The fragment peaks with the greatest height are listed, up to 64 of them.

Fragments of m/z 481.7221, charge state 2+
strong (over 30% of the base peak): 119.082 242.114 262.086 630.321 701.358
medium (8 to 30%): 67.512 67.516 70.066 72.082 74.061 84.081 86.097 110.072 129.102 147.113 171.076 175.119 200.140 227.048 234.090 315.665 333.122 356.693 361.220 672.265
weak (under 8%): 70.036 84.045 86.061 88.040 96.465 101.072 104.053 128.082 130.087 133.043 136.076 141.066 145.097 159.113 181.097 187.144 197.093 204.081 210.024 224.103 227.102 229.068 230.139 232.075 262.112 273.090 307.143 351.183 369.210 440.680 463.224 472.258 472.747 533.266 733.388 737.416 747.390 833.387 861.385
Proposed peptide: TC[Carbamidomethyl]APGDSVR [99%]
Mods: carbamidomethylation on C2
Chemical formula: C37H63N13O15S
Theoretical neutral mass: 961.4287 Da
Share of listed intensity explained: 43%
Bond coverage: 6 of 8
Species: Pristionchus pacificus
Neutral mass: 961.430 Da
Explained peaks:
| m/z | ion |
|---|---|
| 630.32 | y6 |
| 701.36 | y7 |
| 262.09 | b2 |
| 315.67 | y6^2 |
| 333.12 | b3 |
| 234.09 | a2 |
| 74.06 | a1 |
| 175.12 | y1 |
| 70.07 | Imm-P |
| 361.22 | y3 |
| 72.08 | Imm-V |
| 533.27 | y5 |
| 232.08 | internal C[Carbamidomethyl]A |
| 88.04 | Imm-D |
| 133.04 | Imm-C(cam) |
| 351.18 | y7^2 |
| 204.08 | internal C[Carbamidomethyl]A-28 |
| 861.39 | y8 |

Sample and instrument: Species listed for the study: Caenorhabditis briggsae and Pristionchus pacificus. The enzyme used for digestion was trypsin. Instrument: Q Exactive Plus, HCD.